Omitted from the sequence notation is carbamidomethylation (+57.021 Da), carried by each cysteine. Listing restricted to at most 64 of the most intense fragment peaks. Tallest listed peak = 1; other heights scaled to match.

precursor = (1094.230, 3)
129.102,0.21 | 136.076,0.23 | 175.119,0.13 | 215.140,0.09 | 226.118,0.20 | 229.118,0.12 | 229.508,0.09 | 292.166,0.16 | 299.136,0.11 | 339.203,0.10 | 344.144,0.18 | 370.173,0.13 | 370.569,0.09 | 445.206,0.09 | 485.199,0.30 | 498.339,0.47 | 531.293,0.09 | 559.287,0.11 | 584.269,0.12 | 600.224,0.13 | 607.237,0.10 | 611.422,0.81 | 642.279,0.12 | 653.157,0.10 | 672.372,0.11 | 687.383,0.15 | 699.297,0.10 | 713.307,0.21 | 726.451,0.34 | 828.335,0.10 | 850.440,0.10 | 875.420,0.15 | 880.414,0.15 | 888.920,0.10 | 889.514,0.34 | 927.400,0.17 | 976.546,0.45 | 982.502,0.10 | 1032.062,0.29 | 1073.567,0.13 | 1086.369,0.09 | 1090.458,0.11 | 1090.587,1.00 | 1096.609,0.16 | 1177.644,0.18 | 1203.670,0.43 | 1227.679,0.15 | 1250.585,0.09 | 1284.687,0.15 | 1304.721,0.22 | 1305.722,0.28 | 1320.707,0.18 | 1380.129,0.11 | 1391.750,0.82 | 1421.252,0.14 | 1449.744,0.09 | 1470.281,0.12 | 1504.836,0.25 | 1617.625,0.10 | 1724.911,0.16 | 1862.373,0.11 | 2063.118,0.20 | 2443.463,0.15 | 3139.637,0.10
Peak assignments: y1 +R at 175.119 | y4 +PIL at 498.339 | y5 +L at 611.422 | y6 +D at 726.451 | y7 +Y at 889.514 | y8 +S at 976.546 | y9 +N at 1090.587 | y10 +L at 1203.670 | y11 +T at 1304.721 | y12 +S at 1391.750 | y13 +I at 1504.836 | y15 +GY at 1724.911 | y18 +PQL at 2063.118 | y18(2+) at 1032.062 | y20(2+) +YK at 1177.644 | y22(2+) +DV at 1284.687 | b2 +LD at 229.118 | b3 +D at 344.144 | b6 +PSN at 642.279 | b7 +A at 713.307 | b8 +D at 828.335 | b9 +V at 927.400 | b10 +Y at 1090.458 | b16(2+) at 888.920 | y9-NH3 at 1073.567 | b16-NH3(2+) at 880.414 | internal-TL at 215.140 | internal-PQ at 226.118 | internal-YK at 292.166 | internal-PSN at 299.136 | internal-PQL at 339.203 | internal-PSNA at 370.173 | internal-PSNAD at 485.199 | internal-PQLGY at 559.287 | internal-PSNADV at 584.269 | internal-PQLGYI at 672.372 | immonium Y at 136.076 | y11 M+1 at 1305.722
Suggested sequence: LDDPSNADVYKPQLGYISTLNSYDLPILR
Conf.: 0.99
Other candidates: n/a
Formula: C148H230N36O48; Share of listed intensity explained: 76%; Bonds covered: 20 of 28; Observed mass: 3279.668 Da; Specificity: one end was not made by the enzyme; Residues the ladder does not order: L1-D2, P4-N6, P12-L14, G15-Y16, P26-L28

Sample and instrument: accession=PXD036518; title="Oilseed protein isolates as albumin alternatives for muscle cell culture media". Experimental condition: organism: Brassica napus; material: rapeseed protein isolate; extract: alkaline extraction, acid precipitation, soluble at pH 7.2, ultrafiltration 3 kDa. Protein digestion was performed with trypsin. Spectra were acquired by HCD fragmentation; the instrument was Orbitrap Exploris 480.